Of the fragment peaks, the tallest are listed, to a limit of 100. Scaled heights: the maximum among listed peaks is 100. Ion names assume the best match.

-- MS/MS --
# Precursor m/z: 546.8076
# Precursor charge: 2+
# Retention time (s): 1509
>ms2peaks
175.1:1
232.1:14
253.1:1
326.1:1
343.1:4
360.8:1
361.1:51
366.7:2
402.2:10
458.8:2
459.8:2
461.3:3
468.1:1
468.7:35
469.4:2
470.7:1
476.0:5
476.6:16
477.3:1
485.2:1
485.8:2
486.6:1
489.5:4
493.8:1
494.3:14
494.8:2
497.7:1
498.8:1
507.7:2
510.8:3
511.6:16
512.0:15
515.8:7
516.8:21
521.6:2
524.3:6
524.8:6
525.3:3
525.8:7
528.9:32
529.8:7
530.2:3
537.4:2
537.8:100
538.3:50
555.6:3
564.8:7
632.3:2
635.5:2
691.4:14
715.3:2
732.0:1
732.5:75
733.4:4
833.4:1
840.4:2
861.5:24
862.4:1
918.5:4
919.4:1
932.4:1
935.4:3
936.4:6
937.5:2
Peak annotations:
mz,ion
232.1,y2
361.1,y3
632.3,y6
461.3,b1
732.5,b4
861.5,b5
918.5,b6
343.1,y3-H2O
715.3,b4-NH3
537.8,prec-H2O²⁺
733.4,b4 iso1
862.4,b5 iso1
919.4,b6 iso1
Candidate: [+304.2071]-RVGDEGR
Estimated probability: 95%
PTMs: a TMTpro tag on the N-terminus
Chemical formula: C38[13C]7H78N14[15N]2O15
Calculated mass: 1091.6008 Da
Precursor error: -0.1 ppm
Matched intensity: 46%
Measured neutral mass: 1091.601 Da

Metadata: Organism of origin: Streptomyces formicae. Experimental condition: material: whole-cell biomass; medium: SFM agar; time: 5 days growth. Cleaved with trypsin. The spectra come from Orbitrap Eclipse, and fragmentation was by CID. Fragment masses are of low resolution, good to about 0.5 m/z.